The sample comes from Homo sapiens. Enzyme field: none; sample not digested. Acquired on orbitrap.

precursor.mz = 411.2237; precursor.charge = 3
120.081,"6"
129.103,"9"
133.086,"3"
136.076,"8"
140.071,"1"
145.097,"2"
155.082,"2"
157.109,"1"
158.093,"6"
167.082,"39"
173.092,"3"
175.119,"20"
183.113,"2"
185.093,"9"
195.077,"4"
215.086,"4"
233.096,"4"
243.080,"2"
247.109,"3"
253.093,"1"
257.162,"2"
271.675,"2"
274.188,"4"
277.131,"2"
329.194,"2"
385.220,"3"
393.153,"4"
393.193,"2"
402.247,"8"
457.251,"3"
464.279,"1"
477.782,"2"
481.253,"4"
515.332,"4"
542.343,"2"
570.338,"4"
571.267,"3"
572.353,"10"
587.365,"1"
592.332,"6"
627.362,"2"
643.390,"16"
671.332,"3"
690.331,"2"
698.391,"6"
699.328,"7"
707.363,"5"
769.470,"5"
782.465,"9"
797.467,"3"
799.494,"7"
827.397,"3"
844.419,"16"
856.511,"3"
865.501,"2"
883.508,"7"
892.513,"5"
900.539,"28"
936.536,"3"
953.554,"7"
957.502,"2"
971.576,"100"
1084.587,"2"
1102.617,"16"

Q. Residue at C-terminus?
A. R, that is, arginine.

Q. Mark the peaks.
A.
ion	m/z
y1	175.12
y2	274.19
y3	402.25
y4	515.33
y5	572.35
y6	643.39
y7	799.49
y8	900.54
y9	971.58
y10	1102.62
y1-H2O	157.11
y1-NH3	158.09
y2-NH3	257.16
y3-NH3	385.22
y7-NH3	782.47
y8-NH3	883.51
y9-NH3^2	477.78
b2-H2O	243.08
b5-H2O	571.27
b7-H2O	699.33
a2	233.10
internal AT-CO	145.10
internal AT-H2O	155.08
internal AT	173.09
internal ATR	329.19

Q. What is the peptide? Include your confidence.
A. EMATRAGLQVR (confidence 0.99)

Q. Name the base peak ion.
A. Identity of m/z 971.576: y9 - the last 9 residues (ATRAGLQVR), charge 1+.

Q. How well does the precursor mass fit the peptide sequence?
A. Against the calculated m/z of 411.2240, the error is -0.8 ppm.

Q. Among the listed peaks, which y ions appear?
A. y1, y2, y3, y4, y5, y6, y7, y8, y9 and y10.